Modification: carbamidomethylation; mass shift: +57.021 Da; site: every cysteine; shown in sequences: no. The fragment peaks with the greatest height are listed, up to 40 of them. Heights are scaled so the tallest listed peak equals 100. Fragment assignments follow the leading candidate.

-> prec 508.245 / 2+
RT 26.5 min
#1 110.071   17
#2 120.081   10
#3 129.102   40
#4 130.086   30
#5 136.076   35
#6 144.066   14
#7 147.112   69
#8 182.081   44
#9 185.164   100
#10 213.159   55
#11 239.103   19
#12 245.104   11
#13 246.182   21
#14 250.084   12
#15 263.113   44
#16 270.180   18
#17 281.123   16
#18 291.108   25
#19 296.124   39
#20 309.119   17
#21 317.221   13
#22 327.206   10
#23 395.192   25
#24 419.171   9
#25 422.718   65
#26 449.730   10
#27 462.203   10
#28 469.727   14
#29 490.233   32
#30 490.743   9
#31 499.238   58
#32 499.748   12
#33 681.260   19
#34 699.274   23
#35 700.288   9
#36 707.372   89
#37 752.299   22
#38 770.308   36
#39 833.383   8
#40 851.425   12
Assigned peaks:
immonium H: 110.071
immonium F: 120.081
y1-H2O: 129.102
y1-NH3: 130.086
a1: 144.066
y1: 147.112
y2: 246.182
a2: 281.123
b2-H2O: 291.108
b2: 309.119
y3: 317.221
b4-H2O: 419.171
y8++: 422.718
prec-H2O++: 499.238
b6-H2O: 681.260
b6: 699.274
y7: 707.372
b7-H2O: 752.299
b7: 770.308
What it could be:
1. [+42.0106]-EHGAFDAVK (confident)
Chemical formula: C45H66N12O15
Monoisotopic mass: 1014.4771 Da
Matched intensity: 53%
Taxon: Homo sapiens
Observed mass: 1014.475 Da
Order not shown by the fragments: G3-D6

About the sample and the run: The biological source of the sample is Homo sapiens. Peptides were generated by digestion with trypsin. The method of fragmentation was HCD.